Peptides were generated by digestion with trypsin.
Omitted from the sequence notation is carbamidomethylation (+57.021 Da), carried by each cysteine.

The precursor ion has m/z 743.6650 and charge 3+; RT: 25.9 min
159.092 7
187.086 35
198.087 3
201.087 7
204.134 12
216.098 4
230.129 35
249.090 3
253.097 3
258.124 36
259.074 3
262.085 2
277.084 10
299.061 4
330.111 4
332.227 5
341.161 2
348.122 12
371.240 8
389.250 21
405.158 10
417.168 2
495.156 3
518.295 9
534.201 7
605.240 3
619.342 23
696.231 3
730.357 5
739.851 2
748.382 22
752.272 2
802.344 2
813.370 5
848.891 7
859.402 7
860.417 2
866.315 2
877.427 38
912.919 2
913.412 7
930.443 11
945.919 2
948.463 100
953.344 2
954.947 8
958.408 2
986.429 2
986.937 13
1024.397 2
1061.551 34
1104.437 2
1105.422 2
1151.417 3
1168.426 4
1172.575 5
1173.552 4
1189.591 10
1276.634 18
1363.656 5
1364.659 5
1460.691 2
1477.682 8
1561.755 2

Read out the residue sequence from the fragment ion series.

In neutral form, the 3+ precursor at m/z 743.6650 has a mass of 2227.973 Da.

Reading the y ions from the C-terminus, with water plus a proton (19.018) as the start:
y2 204.134: +185.116 = a gap (could be G + K, in either order)
y3 332.227: +128.093 = K
y4 389.250: +57.023 = G
y5 518.295: +129.045 = E
y6 619.342: +101.047 = T
y7 748.382: +129.040 = E
y8 877.427: +129.045 = E
y9 948.463: +71.036 = A
y10 1061.551: +113.088 = L/I
y11 1189.591: +128.040 = Q
y12 1276.634: +87.043 = S
y13 1363.656: +87.022 = S
The last y ion falls 865.32 short of MH+, which corresponds to a stretch that the mass alone does not identify

Reading the b ions from the N-terminus, with a proton (1.007) as the start:
b2 258.124: +257.117 = a gap (could be A + W, or E + Q, in either order)
b3 405.158: +147.034 = M(+15.99)
b4 534.201: +129.043 = E
b5 605.240: +71.039 = A
b6 752.272: +147.032 = M(+15.99)
b7 866.315: +114.043 = N
b8 953.344: +87.029 = S
b10 1168.426: +215.082 = a gap (could be N + T, or Q + S, in either order)

Partial sequence: [257.117 Da]M(ox)EAM(ox)NSSQLAEETEGK[185.116 Da]. L is written for L/I.

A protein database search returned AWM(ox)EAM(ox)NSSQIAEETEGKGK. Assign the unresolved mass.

Gap 257.117 -> AW (257.116)
Gap 185.116 -> GK (185.116)
Its calculated mass is 2227.973 Da, and the precursor gives 2227.973.

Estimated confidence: near certain, 99%
Ion assignments: {"y9+": 948.46, "y8+": 877.43, "b2+": 258.12, "a2+": 230.13, "y10+": 1061.55, "y6+": 619.34, "y7+": 748.38, "y4+": 389.25, "y12+": 1276.63, "y2+": 204.13, "internal M(ox)EA": 348.12, "y9-H2O+": 930.44, "y11+": 1189.59, "internal M(ox)E": 277.08, "b3+": 405.16, "y5+": 518.30, "y4-H2O+": 371.24, "y8-H2O+": 859.40, "b4+": 534.20, "Imm-W": 159.09, "internal EA": 201.09, "y3+": 332.23, "y13+ 13C": 1364.66, "y11-NH3+": 1172.58, "y13+": 1363.66, "y14-H2O++": 730.36, "b10+": 1168.43, "internal SQ": 216.10, "internal M(ox)EA-H2O": 330.11, "internal M(ox)E-CO": 249.09, "b5+": 605.24, "internal M(ox)E-H2O": 259.07, "internal M(ox)EAM(ox)": 495.16, "b10-NH3+": 1151.42, "internal SQ-H2O": 198.09, "b6+": 752.27, "internal M(ox)N": 262.09, "b3-CH4SO+": 341.16, "b10-CH4SO+": 1104.44, "y14-NH3+": 1460.69, "y17++": 912.92, "y18++": 986.43, "b7+": 866.32, "b8+": 953.34}